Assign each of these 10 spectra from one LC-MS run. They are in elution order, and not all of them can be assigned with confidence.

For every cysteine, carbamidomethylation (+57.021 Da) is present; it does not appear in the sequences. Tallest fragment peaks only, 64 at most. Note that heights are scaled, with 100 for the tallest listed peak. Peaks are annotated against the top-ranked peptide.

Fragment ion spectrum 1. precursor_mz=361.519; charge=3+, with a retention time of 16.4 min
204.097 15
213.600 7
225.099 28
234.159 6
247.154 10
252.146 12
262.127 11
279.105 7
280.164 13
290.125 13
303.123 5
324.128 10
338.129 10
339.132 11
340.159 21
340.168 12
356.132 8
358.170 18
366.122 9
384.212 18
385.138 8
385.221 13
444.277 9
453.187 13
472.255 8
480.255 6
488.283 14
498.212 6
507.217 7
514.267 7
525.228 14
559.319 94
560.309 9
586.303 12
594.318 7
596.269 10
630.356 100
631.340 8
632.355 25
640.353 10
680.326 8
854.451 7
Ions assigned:
630.356  y6
559.319  y5
225.099  int. SH
384.212  y7 2+
358.170  y3-NH3
488.283  y4
280.164  y5 2+
453.187  b4
854.451  y8
Matches:
  PMSHAALEAR, confident
Mods: none
Calculated monoisotopic mass: 1081.5339 Da
Matched intensity: 47%
Protein: BolA-related transcriptional regulator (CCNA_02589, A0A0H3CCI0)

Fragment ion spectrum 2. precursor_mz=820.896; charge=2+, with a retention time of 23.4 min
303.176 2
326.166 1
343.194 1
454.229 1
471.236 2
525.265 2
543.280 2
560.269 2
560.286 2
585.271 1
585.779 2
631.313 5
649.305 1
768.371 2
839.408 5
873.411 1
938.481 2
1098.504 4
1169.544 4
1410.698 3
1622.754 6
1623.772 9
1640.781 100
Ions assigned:
1640.781  precursor
631.313  y6
839.408  y8
1098.504  y10
1169.544  y11
1410.698  y13
543.280  b5
768.371  y7
525.265  b5-H2O
938.481  y9
560.286  y5
303.176  y3
454.229  b4-H2O
326.166  b3-H2O
585.271  y11 2+
343.194  int. TLQ
649.305  y12 2+
873.411  b8
Matches:
  ETLQACVAHAQEAGR, confident
Mods: only the fixed ones
Calculated monoisotopic mass: 1639.7737 Da
Matched intensity: 87%
Protein: PTS system, IIA component (CCNA_00240, A0A0H3C6B5)

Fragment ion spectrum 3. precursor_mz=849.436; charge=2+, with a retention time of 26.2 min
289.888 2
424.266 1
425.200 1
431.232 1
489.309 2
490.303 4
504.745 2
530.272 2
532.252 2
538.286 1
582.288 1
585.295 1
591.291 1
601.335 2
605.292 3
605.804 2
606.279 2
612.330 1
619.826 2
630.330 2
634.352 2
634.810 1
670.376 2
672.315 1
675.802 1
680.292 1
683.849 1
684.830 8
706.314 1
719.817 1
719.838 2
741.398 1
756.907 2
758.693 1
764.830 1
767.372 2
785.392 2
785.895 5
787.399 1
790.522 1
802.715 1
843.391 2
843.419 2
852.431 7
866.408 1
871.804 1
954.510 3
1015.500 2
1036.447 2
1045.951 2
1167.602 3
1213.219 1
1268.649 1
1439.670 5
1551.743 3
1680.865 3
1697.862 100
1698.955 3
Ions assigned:
1551.743  b15
605.292  b11 2+
954.510  y9
1015.500  b9
530.272  b5
634.352  y12 2+
719.838  b14 2+
489.309  y5
767.372  b15-H2O 2+
675.802  b13-NH3 2+
Matches:
  ADMIVVDRDGHSAALK, fairly confident
Mods: none
Calculated monoisotopic mass: 1696.8567 Da
Matched intensity: 10%
Protein: 1-acyl-sn-glycerol-3-phosphate acyltransferase (CCNA_02302, A0A0H3CA30)

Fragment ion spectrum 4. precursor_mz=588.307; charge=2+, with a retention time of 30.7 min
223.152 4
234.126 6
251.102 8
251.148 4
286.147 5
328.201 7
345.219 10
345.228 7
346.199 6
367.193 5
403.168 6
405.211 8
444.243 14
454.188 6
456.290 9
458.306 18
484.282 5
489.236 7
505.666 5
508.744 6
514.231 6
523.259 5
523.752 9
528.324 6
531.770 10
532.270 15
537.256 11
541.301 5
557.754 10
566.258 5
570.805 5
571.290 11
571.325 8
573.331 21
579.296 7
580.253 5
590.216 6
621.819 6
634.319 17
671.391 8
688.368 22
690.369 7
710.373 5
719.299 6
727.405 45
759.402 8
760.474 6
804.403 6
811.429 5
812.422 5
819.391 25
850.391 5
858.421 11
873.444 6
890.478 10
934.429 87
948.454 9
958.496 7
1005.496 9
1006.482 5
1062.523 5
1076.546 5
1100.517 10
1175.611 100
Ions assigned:
1175.611  precursor
934.429  y8
819.391  y7
688.368  y6
573.331  y5
458.306  y4
531.770  y9 2+
328.201  y3-NH3
345.228  y3
579.296  precursor-H2O 2+
1062.523  y9
523.259  y9-NH3 2+
Matches:
  LKDMDDLIGR, confident
Mods: none
Calculated monoisotopic mass: 1174.6016 Da
Matched intensity: 43%
Protein: HipA-related phosphatidylinositol 3/4-kinase (CCNA_02821, A0A0H3CA27)

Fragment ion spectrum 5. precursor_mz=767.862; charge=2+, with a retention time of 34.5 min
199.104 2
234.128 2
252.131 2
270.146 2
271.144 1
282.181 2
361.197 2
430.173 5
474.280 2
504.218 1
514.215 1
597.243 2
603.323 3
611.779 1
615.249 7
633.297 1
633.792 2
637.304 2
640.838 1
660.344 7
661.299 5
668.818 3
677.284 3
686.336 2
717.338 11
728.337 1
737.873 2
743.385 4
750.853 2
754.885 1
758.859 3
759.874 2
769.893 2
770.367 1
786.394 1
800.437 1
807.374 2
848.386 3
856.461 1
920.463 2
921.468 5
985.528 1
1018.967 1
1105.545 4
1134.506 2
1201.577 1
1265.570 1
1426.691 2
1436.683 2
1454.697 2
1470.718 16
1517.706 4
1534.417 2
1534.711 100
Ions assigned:
1534.711  precursor
717.338  y12 2+
660.344  y5
615.249  b6
430.173  b4
1105.545  y9
743.385  y6-CH4SO
758.859  precursor-H2O 2+
668.818  y11 2+
603.323  y4
474.280  y3
807.374  y6
597.243  b6-H2O
920.463  y7
252.131  b3-H2O
270.146  b3
199.104  b2
361.197  y2
633.297  y10 2+
1265.570  y10
856.461  y7-CH4SO
728.337  b7
1201.577  y10-CH4SO
Matches:
  TPACGQLM(ox)GELWR, confident
Mods: oxidation on M8
Calculated monoisotopic mass: 1533.7068 Da
Matched intensity: 69%
Protein: N-succinylglutamate 5-semialdehyde dehydrogenase 1 (astD1, Q9AAL5)

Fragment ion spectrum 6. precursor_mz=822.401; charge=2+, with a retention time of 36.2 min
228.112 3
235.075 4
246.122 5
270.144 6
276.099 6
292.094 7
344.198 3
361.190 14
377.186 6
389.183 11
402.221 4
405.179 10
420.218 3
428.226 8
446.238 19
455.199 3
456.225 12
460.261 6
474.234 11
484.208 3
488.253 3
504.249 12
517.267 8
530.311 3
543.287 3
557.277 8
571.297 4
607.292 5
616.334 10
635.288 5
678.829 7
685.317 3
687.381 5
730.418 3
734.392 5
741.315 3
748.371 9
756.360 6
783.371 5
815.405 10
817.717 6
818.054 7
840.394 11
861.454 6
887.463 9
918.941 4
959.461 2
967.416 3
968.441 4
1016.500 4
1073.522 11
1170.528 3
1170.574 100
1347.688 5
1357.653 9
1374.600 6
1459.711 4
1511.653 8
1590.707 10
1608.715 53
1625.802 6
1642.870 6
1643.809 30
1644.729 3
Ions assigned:
1170.574  y11
1643.809  precursor
446.238  a4
456.225  b4-H2O
1073.522  y10
474.234  b4
616.334  y5
887.463  y8
517.267  y4
678.829  y12 2+
270.144  b3-H2O
687.381  y6
1016.500  y9
571.297  b5
Matches:
  LSSWPGEAEAVNLDR, confident
Mods: none
Calculated monoisotopic mass: 1642.7951 Da
Matched intensity: 41%
Protein: DNA polymerase III, delta' subunit (CCNA_01899, A0A0H3C919)

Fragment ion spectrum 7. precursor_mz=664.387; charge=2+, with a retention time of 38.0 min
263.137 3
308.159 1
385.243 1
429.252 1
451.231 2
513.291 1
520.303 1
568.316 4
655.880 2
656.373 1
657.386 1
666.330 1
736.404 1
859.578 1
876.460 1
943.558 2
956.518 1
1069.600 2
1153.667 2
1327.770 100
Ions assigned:
1327.770  precursor
568.316  b5-NH3
655.880  precursor-NH3 2+
943.558  y9
1153.667  b11
520.303  y10-NH3 2+
Matches:
  RDLTVLGLGLDR, tentative

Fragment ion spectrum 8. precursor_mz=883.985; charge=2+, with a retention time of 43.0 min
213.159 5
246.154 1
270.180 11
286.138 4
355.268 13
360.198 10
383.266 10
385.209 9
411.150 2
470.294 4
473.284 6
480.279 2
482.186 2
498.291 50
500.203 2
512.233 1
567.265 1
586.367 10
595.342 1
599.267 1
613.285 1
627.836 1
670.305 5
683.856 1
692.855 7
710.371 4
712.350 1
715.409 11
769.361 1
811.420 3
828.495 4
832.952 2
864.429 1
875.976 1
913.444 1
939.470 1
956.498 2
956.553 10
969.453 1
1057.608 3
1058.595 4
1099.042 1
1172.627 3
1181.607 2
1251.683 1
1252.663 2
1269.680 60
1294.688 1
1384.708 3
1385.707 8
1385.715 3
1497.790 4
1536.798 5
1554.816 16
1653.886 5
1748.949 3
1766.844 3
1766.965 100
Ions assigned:
1766.965  precursor
1269.680  y12
498.291  b5
1554.816  y15
355.268  a4
715.409  y6
270.180  b3
360.198  y3
586.367  y5
956.553  y9
383.266  b4
385.209  int. VGLD
692.855  y13 2+
473.284  y4
1653.886  y16
213.159  b2
1536.798  y15-H2O
1497.790  y14
470.294  a5
710.371  b7
828.495  y7
286.138  int. GLD
1385.715  y13 isotope
811.420  b8
1384.708  y13
1057.608  y10
1172.627  y11
480.279  b5-H2O
1181.607  b12
1252.663  y12-NH3
1251.683  y12-H2O
1294.688  b13
939.470  b10
246.154  y2
683.856  y13-H2O 2+
595.342  b6
Matches:
  LVGLDPDTAGLEIINAR, confident
Mods: none
Calculated monoisotopic mass: 1765.9574 Da
Matched intensity: 89%
Protein: NADP-dependent malic enzyme (CCNA_03663, A0A0H3CFK2)

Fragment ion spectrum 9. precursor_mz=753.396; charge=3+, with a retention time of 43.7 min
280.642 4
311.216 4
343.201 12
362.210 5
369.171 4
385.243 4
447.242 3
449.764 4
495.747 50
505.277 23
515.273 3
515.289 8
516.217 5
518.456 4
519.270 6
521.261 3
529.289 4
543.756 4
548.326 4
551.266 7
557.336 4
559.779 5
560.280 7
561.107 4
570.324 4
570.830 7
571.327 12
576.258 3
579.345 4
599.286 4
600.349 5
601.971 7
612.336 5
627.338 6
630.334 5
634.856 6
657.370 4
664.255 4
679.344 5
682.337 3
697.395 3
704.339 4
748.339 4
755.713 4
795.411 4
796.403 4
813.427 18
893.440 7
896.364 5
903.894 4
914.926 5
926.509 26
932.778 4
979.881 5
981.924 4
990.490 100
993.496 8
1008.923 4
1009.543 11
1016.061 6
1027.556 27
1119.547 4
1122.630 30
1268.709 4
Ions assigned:
990.490  y9
495.747  y9 2+
1122.630  b10-H2O
1027.556  b9
926.509  b8
505.277  b9-H2O 2+
813.427  b7
1009.543  b9-H2O
515.289  y5-NH3
893.440  y8
560.280  y10 2+ isotope
551.266  y10-NH3 2+
570.830  b10 2+
634.856  b11 2+
559.779  y10 2+
362.210  y3
679.344  y6
1268.709  b11
796.403  b7-NH3
795.411  b7-H2O
599.286  b5
682.337  b6-H2O
Matches:
  SNFLHTLITLQPDVM(ox)GLSQK, fairly confident
Mods: oxidation on M15
Calculated monoisotopic mass: 2257.1777 Da
Matched intensity: 65%
Protein: 3-methylmercaptopropionyl-CoA ligase (CCNA_00970, A0A0H3C895)

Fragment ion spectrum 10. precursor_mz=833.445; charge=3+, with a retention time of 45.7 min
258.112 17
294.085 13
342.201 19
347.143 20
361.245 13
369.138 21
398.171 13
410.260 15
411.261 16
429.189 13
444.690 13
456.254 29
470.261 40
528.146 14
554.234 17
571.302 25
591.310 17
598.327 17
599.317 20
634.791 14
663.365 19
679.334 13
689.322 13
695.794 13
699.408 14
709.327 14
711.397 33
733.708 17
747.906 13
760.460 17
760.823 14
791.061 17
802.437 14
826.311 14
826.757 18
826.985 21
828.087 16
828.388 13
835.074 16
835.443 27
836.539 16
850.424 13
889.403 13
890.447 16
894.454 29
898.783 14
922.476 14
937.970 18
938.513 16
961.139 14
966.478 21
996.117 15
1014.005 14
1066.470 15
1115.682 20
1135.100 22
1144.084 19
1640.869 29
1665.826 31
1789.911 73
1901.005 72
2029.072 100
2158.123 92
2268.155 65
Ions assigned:
2029.072  y19
2158.123  y20
1901.005  y17
2268.155  y21-H2O
470.261  b4
711.397  b7
1640.869  y15
894.454  y16 2+
598.327  b6
1014.005  b19 2+
747.906  y14-H2O 2+
Matches:
  LVQEGAIFQSTSDSEAILHLIAR, fairly confident
Mods: none
Calculated monoisotopic mass: 2497.3177 Da
Matched intensity: 35%
Protein: Amidophosphoribosyltransferase (purF, A0A0H3C8U0)

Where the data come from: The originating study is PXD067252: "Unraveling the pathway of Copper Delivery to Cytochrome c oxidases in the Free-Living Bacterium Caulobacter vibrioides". Derived from Caulobacter vibrioides NA1000. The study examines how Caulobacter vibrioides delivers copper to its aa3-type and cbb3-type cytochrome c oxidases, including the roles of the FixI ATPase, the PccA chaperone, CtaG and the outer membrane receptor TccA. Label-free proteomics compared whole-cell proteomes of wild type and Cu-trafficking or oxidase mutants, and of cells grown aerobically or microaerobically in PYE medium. Experimental condition: strain: NA1000; material: whole cells. The proteins were cleaved with trypsin. Instrument = timsTOF Pro.